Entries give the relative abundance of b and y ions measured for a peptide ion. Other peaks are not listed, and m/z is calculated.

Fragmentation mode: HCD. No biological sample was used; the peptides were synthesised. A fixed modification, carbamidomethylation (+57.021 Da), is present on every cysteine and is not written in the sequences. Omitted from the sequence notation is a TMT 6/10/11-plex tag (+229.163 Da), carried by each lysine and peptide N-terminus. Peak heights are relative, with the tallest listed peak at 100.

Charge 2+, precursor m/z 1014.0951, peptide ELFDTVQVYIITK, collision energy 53
359.213 100 b1
376.276 9 y1
472.297 36 b2
477.323 6 y2
590.407 2 y3
619.365 14 b3
734.392 67 b4
835.440 16 b5
934.508 3 b6
1062.567 2 b7

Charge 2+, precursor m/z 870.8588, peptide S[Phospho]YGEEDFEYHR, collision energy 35
175.119 100 y1
312.178 20 y2
397.169 21 b1
475.241 50 y3
604.284 9 y4
617.253 3 b3
746.296 6 b4
751.352 92 y5
866.379 19 y6
990.365 10 b6
995.422 16 y7
1124.464 6 y8
1137.434 2 b7
1181.486 16 y9
1266.476 5 b8
1344.549 18 y10

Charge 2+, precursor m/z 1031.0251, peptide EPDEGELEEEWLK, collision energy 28
359.213 100 b1
376.276 51 y1
489.360 24 y2
571.292 59 b3
675.439 26 y3
700.335 20 b4
757.357 3 b5
804.482 16 y4
851.922 34 y12^2+
886.399 16 b6
933.524 18 y5
999.483 9 b7
1062.567 9 y6
1128.526 13 b8
1175.651 14 y7
1257.568 10 b9
1361.715 16 y9
1386.611 16 b10
1490.758 26 y10
1572.690 6 b11
1685.774 9 b12
1702.837 25 y12

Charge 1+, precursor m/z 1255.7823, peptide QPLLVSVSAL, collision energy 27
358.229 52 b1
568.366 22 b3
681.450 55 b4
780.518 100 b5
867.550 43 b6
898.561 28 y9
966.619 54 b7
1053.651 32 b8
1124.688 27 b9

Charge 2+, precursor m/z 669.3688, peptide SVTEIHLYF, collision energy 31
329.150 2 y2
416.271 1 b2
448.756 100 b6^2+
505.298 27 b7^2+
517.318 2 b3
579.293 3 y4
586.829 9 b8^2+
646.361 32 b4
692.377 1 y5
759.445 78 b5
896.504 9 b6
1009.588 1 b7

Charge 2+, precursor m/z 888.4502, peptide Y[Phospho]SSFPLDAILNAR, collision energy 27
175.119 16 y1
246.156 9 y2
360.199 12 y3
473.200 14 b1
560.232 7 b2
586.367 6 y5
647.264 7 b3
657.404 100 y6
772.431 7 y7
794.332 33 b4
982.568 34 y9
1004.469 5 b6
1119.496 65 b7
1129.636 5 y10
1190.533 8 b8
1216.668 3 y11
1416.701 7 b10
1530.744 3 b11
1601.781 5 b12

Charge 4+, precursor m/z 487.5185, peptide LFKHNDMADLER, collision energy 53
175.119 97 y1
304.162 16 y2
328.885 1 b4^3+
343.254 100 b1
366.899 4 b5^3+
405.241 4 b6^3+
417.246 47 y3
424.294 85 b3^2+
490.323 32 b2
492.823 10 b4^2+
532.273 10 y4
549.845 1 b5^2+
603.310 10 y5
607.358 2 b6^2+
734.350 3 y6

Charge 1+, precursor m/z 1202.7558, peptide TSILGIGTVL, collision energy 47
331.218 52 b1
418.250 100 b2
531.334 31 b3
644.418 13 b4
701.440 10 b5

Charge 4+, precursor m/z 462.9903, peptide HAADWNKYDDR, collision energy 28
175.119 29 y1
184.118 20 b1^2+
219.637 52 b2^2+
255.155 37 b3^2+
284.622 2 y4^2+
290.146 71 y2
312.669 93 b4^2+
347.184 1 y6^3+
367.229 74 b1
405.173 11 y3
405.708 18 b5^2+
409.210 7 y7^3+
427.908 40 b7^3+
438.266 40 b2
462.730 54 b6^2+
471.232 2 y9^3+
494.911 2 y10^3+
509.303 15 b3
520.272 100 y6^2+
520.605 11 b9^3+
558.947 4 b10^3+
568.236 24 y4
613.312 68 y7^2+
624.330 46 b4
641.359 7 b7^2+
670.825 81 y8^2+
706.344 19 y9^2+
741.862 5 y10^2+
810.410 3 b5

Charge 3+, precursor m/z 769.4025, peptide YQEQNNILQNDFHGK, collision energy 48
285.682 18 y3^2+
376.276 21 y1
393.234 64 b1
433.297 100 y2
521.292 61 b2
570.356 25 y3
650.335 53 b3
717.424 9 y4
778.393 34 b4
832.451 2 y5
892.436 28 b5
946.494 2 y6
1006.479 30 b6
1119.563 4 b7